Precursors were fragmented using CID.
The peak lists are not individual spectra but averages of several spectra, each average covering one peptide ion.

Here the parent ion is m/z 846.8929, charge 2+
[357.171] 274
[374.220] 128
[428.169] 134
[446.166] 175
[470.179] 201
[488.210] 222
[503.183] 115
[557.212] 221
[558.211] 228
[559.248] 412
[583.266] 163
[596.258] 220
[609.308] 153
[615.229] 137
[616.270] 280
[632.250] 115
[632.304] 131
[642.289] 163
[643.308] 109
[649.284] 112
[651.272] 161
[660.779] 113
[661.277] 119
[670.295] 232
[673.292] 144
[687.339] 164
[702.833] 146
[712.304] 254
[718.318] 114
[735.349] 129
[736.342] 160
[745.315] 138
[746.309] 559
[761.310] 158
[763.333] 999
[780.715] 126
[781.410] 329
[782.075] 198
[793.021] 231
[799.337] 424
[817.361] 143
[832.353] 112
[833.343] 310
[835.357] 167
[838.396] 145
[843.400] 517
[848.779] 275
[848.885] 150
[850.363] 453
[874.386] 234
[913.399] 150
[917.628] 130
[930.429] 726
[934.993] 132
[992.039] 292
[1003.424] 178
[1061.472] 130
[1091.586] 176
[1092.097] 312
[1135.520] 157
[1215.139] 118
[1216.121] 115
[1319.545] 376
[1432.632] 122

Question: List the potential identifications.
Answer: LNEMAGFSPNEEIEL
Match probability: 99%
Alternative assignments: n/a

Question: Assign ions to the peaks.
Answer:
mz,ion
374.220,y3
632.304,y5
843.400,y7
930.429,y8
357.171,b3
488.210,b4
559.248,b5
616.270,b6
763.333,b7
850.363,b8
1061.472,b10
1319.545,b12
1432.632,b13
913.399,y8-NH3
745.315,b7-H2O
746.309,b7-NH3
832.353,b8-H2O
833.343,b8-NH3
735.349,a7
428.169,int SPNE
446.166,int NEMA
470.179,int PNEE
583.266,int PNEEI
712.304,int PNEEIE

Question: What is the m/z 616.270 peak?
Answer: The peak at m/z 616.270 belongs to b6, i.e. the first 6 residues (LNEMAG), charge 1+.

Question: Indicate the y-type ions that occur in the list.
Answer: y3, y5, y7 and y8.